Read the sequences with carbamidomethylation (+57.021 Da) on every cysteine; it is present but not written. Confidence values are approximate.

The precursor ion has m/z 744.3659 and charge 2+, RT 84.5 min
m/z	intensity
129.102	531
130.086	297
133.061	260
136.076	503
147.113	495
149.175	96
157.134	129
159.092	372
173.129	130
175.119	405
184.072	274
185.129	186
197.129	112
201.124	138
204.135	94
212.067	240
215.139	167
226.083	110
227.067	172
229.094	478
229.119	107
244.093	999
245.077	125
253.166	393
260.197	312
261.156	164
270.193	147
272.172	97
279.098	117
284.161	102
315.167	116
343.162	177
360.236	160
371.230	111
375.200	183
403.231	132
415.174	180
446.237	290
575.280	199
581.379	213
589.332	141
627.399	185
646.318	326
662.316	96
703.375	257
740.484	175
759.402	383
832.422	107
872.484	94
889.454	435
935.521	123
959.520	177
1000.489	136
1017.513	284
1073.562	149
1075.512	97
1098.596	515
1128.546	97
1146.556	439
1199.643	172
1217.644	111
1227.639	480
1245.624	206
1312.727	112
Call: NNWNSILAEANNK - 99%
Modifications: none; Precursor error: +0.5 ppm; Matched intensity: 32%; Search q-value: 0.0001; Protein: DNA polymerase III subunit gamma/tau (dnaX, D5RCU7); Residues: 382-394; Taxon: Fusobacterium nucleatum
Labelled peaks: y1-H2O+ 129.102, y1+ 147.113, b2+ 229.094, y7+ 759.402, immonium W 159.092, y6+ 646.318, y1-NH3+ 130.086, y4+ 446.237, b2-NH3+ 212.067, y5+ 575.280, y3+ 375.200, b3+ 415.174, y9+ 959.520, y2+ 261.156, y10+ 1073.562, int(NSI) 315.167, y8+ 872.484
Apparently also in the isolation window: DQVEQWNSVLDR (2+, m/z 744.86): y1+ 175.119, b2+ 244.093, b3+ 343.162, y3+ 403.231, y5+ 589.332, y6+ 703.375, y7+ 889.454, y8+ 1017.513, y9+ 1146.556, y10+ 1245.624

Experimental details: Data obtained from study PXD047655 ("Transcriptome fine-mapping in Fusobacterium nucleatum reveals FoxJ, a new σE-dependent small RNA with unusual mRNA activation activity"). The material is from Fusobacterium nucleatum subsp. nucleatum ATCC 23726. Experimental condition: strain: ATCC 23726; material: cells; genome: NZ_CP028109.1. Digested with trypsin. Fragmentation was carried out by HCD, with Orbitrap Fusion as the instrument.